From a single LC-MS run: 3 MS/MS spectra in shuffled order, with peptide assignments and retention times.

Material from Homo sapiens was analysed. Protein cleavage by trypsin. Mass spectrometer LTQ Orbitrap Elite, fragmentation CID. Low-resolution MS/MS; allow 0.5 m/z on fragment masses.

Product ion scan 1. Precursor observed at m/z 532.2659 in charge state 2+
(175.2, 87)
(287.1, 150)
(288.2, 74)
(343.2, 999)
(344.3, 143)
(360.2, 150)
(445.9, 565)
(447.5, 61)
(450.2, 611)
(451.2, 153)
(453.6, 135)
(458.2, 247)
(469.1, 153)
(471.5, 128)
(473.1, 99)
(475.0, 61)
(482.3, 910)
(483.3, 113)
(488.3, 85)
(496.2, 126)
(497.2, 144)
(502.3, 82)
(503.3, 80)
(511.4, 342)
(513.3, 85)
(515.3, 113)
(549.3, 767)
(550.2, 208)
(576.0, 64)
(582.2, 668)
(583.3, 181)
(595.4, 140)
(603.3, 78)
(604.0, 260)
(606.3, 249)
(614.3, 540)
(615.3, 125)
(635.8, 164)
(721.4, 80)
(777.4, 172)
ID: [Acetyl]-MLYVGDPAR - very high
Fragment assignments: y1+ = 175.2 | b2+ = 287.1 | y3+ = 343.2 | y8++ = 445.9 | b3+ = 450.2 | b3+ isotope = 451.2 | y4+ = 458.2 | y5-H2O+ = 497.2 | y5+ = 515.3 | b4+ = 549.3 | b4+ isotope = 550.2 | b5+ = 606.3 | y6+ = 614.3 | y6+ isotope = 615.3 | b6+ = 721.4 | y7+ = 777.4
Eluted at 83.5 min

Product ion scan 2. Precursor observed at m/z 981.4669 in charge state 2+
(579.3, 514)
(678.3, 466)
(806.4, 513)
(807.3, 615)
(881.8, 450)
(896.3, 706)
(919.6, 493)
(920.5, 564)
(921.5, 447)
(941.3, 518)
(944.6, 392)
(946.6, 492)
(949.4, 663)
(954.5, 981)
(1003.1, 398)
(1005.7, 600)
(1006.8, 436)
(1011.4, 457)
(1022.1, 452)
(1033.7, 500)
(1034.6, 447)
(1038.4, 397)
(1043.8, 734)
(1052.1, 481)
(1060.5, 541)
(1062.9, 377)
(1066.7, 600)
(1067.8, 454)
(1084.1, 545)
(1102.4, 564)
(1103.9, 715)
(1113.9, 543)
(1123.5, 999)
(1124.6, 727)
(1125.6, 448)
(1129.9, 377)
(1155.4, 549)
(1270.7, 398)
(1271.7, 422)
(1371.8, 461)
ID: SLGADFTFGFIQVMDGEK - very high
Fragment assignments: y5+ = 579.3 | y6+ = 678.3 | y7+ = 806.4 | y8+ = 919.6 | b10+ = 1043.8 | y9+ = 1066.7 | y9+ isotope = 1067.8 | y10+ = 1123.5 | y10+ isotope = 1124.6 | y11+ = 1270.7 | y12+ = 1371.8
Eluted at 103.1 min

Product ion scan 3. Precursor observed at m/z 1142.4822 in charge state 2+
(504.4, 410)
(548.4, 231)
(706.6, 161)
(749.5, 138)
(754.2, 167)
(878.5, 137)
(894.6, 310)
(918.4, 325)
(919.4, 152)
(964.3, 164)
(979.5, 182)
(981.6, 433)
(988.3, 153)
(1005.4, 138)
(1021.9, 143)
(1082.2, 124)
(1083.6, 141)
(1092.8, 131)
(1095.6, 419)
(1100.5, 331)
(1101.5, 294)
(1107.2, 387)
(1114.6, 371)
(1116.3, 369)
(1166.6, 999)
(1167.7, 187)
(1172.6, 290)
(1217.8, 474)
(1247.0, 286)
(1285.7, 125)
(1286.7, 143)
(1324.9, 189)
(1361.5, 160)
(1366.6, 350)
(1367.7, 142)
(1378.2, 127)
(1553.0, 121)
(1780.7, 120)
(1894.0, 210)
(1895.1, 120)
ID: DEDEENDASLANSSTTTLEDK - very high
Fragment assignments: y4+ = 504.4 | y10++ = 548.4 | y6+ = 706.6 | y8+ = 894.6 | b8+ = 918.4 | b8+ isotope = 919.4 | y9+ = 981.6 | b9-NH3+ = 988.3 | b9+ = 1005.4 | y10+ = 1095.6 | b10-H2O+ = 1100.5 | y11+ = 1166.6 | y11+ isotope = 1167.7 | b11-NH3+ = 1172.6 | y13+ = 1366.6 | y13+ isotope = 1367.7 | y15+ = 1553.0 | b17+ = 1780.7 | b18+ = 1894.0 | b18+ isotope = 1895.1
Eluted at 57.9 min